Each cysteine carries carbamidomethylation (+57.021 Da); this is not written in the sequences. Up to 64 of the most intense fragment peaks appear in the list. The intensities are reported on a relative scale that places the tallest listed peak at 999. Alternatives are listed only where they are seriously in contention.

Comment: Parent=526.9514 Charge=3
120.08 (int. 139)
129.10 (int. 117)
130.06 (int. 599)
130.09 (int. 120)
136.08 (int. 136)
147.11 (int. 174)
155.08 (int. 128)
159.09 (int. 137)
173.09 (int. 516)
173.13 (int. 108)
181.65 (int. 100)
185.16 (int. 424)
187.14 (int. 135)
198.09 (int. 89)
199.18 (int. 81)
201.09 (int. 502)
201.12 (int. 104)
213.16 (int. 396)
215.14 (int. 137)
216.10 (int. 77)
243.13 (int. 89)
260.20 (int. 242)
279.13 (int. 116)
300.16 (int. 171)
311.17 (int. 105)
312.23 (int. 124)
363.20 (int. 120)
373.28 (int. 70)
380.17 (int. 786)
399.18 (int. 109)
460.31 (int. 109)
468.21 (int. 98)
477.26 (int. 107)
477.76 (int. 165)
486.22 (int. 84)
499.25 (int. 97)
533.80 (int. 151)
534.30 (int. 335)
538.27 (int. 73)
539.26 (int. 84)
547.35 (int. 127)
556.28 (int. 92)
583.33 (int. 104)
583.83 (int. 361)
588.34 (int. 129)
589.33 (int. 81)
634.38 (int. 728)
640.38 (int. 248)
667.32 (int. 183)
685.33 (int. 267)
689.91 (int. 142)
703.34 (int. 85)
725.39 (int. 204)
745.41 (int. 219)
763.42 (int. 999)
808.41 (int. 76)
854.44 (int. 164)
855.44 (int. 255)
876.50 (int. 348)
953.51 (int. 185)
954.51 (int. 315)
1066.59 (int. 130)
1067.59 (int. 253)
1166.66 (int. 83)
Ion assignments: y1 +K = 147.11; y2 +L = 260.20; y3 +L = 373.28; y3^2 = 187.14; y4 +S = 460.31; y5 +S = 547.35; y6 +S = 634.38; y7 +E = 763.42; y8 +L = 876.50; b2 +QS = 216.10; b6 = 703.34; y1-18 = 129.10; y1-17 = 130.09; y7-18 = 745.41; b2-18 = 198.09; b3-18 = 311.17; b4-17 = 399.18; b6-18 = 685.33; W immonium = 159.09
Hits:
- QSLSWTLESSSLLK [0.99]
Mods: none
Molecular formula: C70H115N17O24
Theoretical neutral mass: 1577.8301 Da
Precursor mass error: +1.4 ppm
Intensity explained: 32%
Bond coverage: 9 of 13
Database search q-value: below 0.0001
Likely interfering peptide: AEVLVLVEHAEGALK, charge 3, m/z 526.64; its peaks: b2 = 201.09; b3 = 300.16; y6 = 588.34; y7 = 725.39; y8 = 854.44; y9 = 953.51; y10 = 1066.59

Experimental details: The sample under study is from Mycobacterium tuberculosis H37Rv. Proteins were cut into peptides with trypsin. Spectra from Orbitrap Eclipse.